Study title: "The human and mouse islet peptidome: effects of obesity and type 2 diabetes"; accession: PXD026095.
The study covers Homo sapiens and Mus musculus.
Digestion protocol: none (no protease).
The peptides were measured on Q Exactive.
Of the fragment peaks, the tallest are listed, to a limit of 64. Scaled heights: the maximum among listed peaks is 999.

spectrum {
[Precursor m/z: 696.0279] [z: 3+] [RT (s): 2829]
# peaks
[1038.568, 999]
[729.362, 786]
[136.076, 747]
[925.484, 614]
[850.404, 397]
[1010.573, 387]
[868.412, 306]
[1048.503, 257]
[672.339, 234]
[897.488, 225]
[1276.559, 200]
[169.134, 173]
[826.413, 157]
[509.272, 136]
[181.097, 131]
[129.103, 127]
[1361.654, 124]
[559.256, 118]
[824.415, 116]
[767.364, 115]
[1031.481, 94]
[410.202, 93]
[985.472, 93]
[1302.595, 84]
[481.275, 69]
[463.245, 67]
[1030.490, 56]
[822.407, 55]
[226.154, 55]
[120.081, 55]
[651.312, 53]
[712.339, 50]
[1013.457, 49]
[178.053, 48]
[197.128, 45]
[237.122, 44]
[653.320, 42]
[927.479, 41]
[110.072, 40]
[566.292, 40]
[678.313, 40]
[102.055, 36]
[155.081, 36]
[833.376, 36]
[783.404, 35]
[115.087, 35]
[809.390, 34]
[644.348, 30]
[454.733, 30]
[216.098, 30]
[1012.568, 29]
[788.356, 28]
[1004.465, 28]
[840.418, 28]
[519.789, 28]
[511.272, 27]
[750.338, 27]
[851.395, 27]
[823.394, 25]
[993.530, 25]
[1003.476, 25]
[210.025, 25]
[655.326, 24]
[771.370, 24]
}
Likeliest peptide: RSSNNLGPVLPPTNVGSNTY-[-0.9840]
Reliability: 85%
Not ruled out: anything else (prob. 15%)
Modified residues: amidation on the C-terminus | Formula: C89H144N28O30 | Precursor error: +0.7 ppm | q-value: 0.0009 | Species: Mus musculus
Explained peaks: 181.10 (y1); 1048.50 (y10); 559.26 (b5); 672.34 (b6); 729.36 (b7); 826.41 (b8); 925.48 (b9); 463.25 (b9++); 1038.57 (b10); 519.79 (b10++); 1030.49 (y10-H2O); 1031.48 (y10-NH3); 712.34 (b7-NH3); 809.39 (b8-NH3); 454.73 (b9-NH3++); 511.27 (b10-NH3++); 644.35 (a6); 897.49 (a9); 1010.57 (a10); 155.08 (GP internal); 169.13 (PV-CO internal); 197.13 (PV internal); 216.10 (TN internal); 410.20 (PPTN internal); 509.27 (PPTNV internal); 566.29 (PPTNVG internal); 136.08 (immonium Y)